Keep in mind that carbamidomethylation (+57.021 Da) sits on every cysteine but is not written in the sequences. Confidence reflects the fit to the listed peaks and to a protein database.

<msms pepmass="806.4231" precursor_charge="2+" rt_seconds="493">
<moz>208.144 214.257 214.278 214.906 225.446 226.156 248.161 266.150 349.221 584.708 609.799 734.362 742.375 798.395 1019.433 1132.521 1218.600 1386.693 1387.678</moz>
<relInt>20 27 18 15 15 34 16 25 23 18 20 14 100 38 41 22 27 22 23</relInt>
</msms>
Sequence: KPPAPK[Lactyl]STQENNTK
ID confidence: very low, 35%
Precursor neutral mass: 1610.832 Da
Annotation:
- b2-H2O, 208.144
- b2, 226.156
- y2, 248.161
- internal PPA, 266.150
- y10^2, 609.799
- y13^2, 742.375
- y10, 1218.600
- y12, 1386.693

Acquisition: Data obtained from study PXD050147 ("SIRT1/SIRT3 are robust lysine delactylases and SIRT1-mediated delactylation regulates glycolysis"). Material from Homo sapiens was analysed. The study asks whether the sirtuins SIRT1 and SIRT3 remove lysine lactylation (Kla) and which proteins they target. Proteins from wild-type, SIRT1 knockout and SIRT3 knockout HepG2 cells were digested, and lactylated or acetylated peptides were enriched with pan-specific antibodies and quantified. Digestion of the proteins employed trypsin. Run on Q Exactive HF, fragmented with HCD.